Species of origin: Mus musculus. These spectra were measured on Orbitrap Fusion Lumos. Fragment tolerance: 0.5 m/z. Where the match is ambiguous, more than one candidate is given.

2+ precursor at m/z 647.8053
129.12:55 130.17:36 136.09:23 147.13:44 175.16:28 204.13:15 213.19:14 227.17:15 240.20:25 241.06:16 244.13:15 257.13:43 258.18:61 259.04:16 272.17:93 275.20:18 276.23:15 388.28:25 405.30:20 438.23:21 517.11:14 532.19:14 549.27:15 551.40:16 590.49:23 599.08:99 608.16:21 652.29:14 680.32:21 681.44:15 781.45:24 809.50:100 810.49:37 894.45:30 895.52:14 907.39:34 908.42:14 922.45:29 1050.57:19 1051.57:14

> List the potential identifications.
{"RDPS(ph)LEEIQK": "secure"}

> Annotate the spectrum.
a1 or y1-H2O = 129.12, y1 = 147.13, a2 = 244.13, y2-H2O = 257.13, y2-NH3 = 258.18, b2 = 272.17, y2 = 275.20, y3 = 388.28, b7-H3PO4(2+) = 405.30, b4-H3PO4 = 438.23, b5-H3PO4 = 551.40, prec-H3PO4(2+) = 599.08, b6-H3PO4 = 680.32, b7-H3PO4 = 809.50, b7-H3PO4 M+1 = 810.49, b7 = 907.39, b8-H3PO4 = 922.45, b9-H3PO4 = 1050.57, b9-H3PO4 M+1 = 1051.57